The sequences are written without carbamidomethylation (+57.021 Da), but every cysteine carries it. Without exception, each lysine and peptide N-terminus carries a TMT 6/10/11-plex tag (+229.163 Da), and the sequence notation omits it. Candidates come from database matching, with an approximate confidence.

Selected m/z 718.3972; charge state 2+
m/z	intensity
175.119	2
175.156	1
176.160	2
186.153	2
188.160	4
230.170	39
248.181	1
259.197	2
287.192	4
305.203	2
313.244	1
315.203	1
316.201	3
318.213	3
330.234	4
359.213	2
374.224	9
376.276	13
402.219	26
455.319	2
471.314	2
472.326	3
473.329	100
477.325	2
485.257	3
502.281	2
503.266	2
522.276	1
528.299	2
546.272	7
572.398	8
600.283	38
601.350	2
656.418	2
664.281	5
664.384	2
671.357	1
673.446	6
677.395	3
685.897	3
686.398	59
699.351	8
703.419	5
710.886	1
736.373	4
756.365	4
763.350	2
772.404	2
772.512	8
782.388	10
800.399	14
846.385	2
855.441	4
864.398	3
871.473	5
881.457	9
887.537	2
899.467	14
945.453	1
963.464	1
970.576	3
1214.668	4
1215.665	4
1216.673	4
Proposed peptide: GDM(ox)DVTVPK [confident, 99%]
Modified residues: oxidation on M3; Elemental formula: C56[13C]8H108N12[15N]2O20S; Backbone bonds with an ion: 8 of 8; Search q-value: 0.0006; Observed mass: 1434.780 Da; Residues the ladder does not order: none
Matched peaks: 230.17: tag ion | 259.20: a(1) | 287.19: b(1) | 374.22: a(2) | 376.28: y(1) | 402.22: b(2) | 455.32: y(2)-H2O | 473.33: y(2) | 485.26: b(3)-CH4SO | 572.40: y(3) | 600.28: b(4)-CH4SO | 656.42: y(4)-NH3 | 664.28: b(4) | 673.45: y(4) | 686.40: prec-CH4SO^2 | 699.35: b(5)-CH4SO | 763.35: b(5) | 772.51: y(5) | 800.40: b(6)-CH4SO | 846.39: b(6)-H2O | 864.40: b(6) | 887.54: y(6) | 899.47: b(7)-CH4SO | 945.45: b(7)-H2O | 963.46: b(7) | 970.58: y(7)-CH4SO

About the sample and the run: Organism: Mus musculus. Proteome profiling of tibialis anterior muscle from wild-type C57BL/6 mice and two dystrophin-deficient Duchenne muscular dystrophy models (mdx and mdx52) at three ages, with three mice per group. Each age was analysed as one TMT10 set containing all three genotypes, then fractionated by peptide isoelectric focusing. Experimental condition: strain: C57BL/6 background; material: tibialis anterior muscle; health: mixed: healthy and Duchenne muscular dystrophy models; multiplexed genotypes: wild type, mdx, mdx52 (3 mice each); fraction: IEF fraction 23. The proteins were cleaved with trypsin. Peptides were fragmented with HCD and the spectra were recorded on Q Exactive.